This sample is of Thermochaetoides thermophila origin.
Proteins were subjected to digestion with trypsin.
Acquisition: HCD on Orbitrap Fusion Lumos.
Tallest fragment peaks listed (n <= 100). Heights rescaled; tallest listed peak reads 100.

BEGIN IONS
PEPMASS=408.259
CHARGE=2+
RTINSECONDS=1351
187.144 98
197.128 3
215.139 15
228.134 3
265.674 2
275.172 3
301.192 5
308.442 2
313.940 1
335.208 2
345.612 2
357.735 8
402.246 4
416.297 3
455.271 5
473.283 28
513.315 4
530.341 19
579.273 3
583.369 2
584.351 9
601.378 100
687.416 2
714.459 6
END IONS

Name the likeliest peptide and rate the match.
TLANLRK [firm]

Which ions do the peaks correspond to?
a2 187.144
b2-H2O 197.128
b2 215.139
int. NL 228.134
y4++ 265.674
y5++ 301.192
b6++ 335.208
y6++ 357.735
y3 416.297
int. ANLR 455.271
y4-NH3 513.315
y4 530.341
y5-NH3 584.351
y5 601.378
y6 714.459